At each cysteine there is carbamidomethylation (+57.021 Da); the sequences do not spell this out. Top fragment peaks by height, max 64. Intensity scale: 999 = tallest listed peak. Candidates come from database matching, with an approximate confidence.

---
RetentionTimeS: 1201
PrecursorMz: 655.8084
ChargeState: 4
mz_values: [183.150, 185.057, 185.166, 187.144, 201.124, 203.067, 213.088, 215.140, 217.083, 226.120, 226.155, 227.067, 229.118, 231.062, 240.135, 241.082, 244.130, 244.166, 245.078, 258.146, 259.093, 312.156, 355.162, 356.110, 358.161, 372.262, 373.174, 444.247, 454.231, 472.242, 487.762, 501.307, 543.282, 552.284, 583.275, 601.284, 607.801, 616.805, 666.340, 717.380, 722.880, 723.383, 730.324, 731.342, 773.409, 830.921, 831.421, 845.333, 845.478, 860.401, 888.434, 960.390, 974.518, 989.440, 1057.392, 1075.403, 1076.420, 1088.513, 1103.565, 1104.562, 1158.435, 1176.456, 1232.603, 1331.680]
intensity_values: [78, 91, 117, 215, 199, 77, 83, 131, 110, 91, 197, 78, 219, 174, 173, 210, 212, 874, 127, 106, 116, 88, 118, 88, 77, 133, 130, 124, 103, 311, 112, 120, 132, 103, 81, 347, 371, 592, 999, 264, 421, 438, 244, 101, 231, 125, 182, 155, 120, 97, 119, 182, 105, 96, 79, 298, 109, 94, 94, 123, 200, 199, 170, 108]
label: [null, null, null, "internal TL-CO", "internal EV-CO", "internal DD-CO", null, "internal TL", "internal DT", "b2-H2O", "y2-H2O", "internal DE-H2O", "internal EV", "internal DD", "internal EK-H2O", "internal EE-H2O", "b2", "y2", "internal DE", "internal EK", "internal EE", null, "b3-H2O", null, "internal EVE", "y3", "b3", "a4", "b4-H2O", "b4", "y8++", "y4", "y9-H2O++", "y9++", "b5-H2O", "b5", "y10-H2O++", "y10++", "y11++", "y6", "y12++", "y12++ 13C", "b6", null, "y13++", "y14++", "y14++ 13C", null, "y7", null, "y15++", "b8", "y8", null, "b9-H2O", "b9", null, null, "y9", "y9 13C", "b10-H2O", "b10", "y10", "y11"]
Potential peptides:
1. KDEVEEDDDTLVEEEKSEEKPK, 99%
Elemental formula: C108H174N26O49 | Theoretical neutral mass: 2619.1923 Da | Precursor error: +4.7 ppm | Protein: Heat shock protein 83 (gp96, G8XSQ3) | Position in protein: 302-323 | Measured neutral mass: 2619.204 Da

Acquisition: Recorded for this sample: material: dried whole insect powder. Digest: trypsin. Source instrument: Q Exactive HF.